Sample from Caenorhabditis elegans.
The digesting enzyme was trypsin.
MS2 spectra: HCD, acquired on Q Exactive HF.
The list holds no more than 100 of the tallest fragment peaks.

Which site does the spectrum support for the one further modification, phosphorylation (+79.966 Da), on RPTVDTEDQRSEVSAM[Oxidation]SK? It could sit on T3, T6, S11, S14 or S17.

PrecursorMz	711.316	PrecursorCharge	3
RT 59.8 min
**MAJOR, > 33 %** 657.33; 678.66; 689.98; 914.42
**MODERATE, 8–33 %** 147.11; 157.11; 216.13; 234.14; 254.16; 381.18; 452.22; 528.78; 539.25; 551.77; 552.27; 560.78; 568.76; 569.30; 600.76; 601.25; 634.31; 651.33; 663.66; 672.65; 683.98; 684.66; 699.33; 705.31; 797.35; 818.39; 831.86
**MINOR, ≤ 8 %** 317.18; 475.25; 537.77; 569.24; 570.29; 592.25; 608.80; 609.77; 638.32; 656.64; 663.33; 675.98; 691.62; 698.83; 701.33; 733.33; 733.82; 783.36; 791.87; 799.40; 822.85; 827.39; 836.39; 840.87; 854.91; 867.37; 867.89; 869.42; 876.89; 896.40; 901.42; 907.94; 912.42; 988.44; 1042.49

y5 at 539.25, y6 at 638.32 and b13^2 at 797.35 will fit S11 but will not fit S14. What is seen for y10^2 at 609.77, b7 at 799.40 and b8 at 914.42 fits S11 and does not fit T6. Looking at y2 at 234.14, y3 at 381.18 and y5 at 539.25, the match is with S11, not with S17. The location is S11: RPTVDTEDQRS[Phospho]EVSAM[Oxidation]SK.

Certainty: confident, 99%
Peak assignments: 147.11 = y1, 234.14 = y2, 381.18 = y3, 452.22 = y4, 539.25 = y5, 638.32 = y6, 609.77 = y10^2, 254.16 = b2, 569.30 = b5, 799.40 = b7, 914.42 = b8, 1042.49 = b9, 797.35 = b13^2, 840.87 = b14^2, 216.13 = y2-H2O, 317.18 = y3-CH4SO, 475.25 = y5-CH4SO, 836.39 = y8-H3PO4, 560.78 = y10-H3PO4^2, 600.76 = y10-H2O^2, 601.25 = y10-NH3^2, 733.33 = y13-H3PO4^2, 552.27 = b5-NH3, 896.40 = b8-H2O, 634.31 = b11-H3PO4^2, 698.83 = b12-H3PO4^2, 791.87 = b14-H3PO4^2, 831.86 = b14-H2O^2, 827.39 = b15-H3PO4^2, 867.37 = b15-H2O^2, 678.66 = prec-H3PO4^3, 689.98 = prec-CH4SO^3, 705.31 = prec-H2O^3, 733.82 = y13-H3PO4^2 13C